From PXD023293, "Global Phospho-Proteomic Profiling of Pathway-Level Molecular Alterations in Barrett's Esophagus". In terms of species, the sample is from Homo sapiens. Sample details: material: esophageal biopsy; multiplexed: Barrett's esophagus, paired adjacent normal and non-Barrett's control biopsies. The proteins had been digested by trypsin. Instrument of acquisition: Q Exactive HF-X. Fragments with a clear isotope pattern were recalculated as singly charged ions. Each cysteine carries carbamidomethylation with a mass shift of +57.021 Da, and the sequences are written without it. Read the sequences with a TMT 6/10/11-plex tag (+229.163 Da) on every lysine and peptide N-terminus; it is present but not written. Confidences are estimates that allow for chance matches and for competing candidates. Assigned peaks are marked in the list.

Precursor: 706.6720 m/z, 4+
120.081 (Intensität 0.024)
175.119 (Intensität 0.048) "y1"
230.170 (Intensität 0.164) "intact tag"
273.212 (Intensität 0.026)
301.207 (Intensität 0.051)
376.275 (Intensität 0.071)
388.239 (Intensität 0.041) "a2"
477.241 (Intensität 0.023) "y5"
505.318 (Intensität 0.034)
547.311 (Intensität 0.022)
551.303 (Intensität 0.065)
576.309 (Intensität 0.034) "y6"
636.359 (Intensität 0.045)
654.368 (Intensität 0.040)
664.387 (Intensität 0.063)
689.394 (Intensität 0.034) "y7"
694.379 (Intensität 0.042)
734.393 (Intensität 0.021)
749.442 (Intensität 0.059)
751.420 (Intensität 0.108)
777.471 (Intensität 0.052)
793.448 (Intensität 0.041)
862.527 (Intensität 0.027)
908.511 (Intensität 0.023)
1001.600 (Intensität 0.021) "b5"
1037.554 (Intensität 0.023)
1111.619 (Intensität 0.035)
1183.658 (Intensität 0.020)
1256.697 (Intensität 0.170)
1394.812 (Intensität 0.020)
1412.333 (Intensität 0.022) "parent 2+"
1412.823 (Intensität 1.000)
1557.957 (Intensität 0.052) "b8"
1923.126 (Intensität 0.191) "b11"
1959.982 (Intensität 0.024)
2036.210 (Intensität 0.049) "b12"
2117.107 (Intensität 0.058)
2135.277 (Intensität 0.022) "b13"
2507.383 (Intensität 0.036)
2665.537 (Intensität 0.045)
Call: DAKLDKAQIHDLVLVGGSTR (90%)
Calculated mass: 2822.6587 Da | Precursor mass error: +0.1 ppm | Share of listed intensity explained: 24% | Backbone bonds with an ion: 8 of 19 | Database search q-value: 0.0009 | Organism: Homo sapiens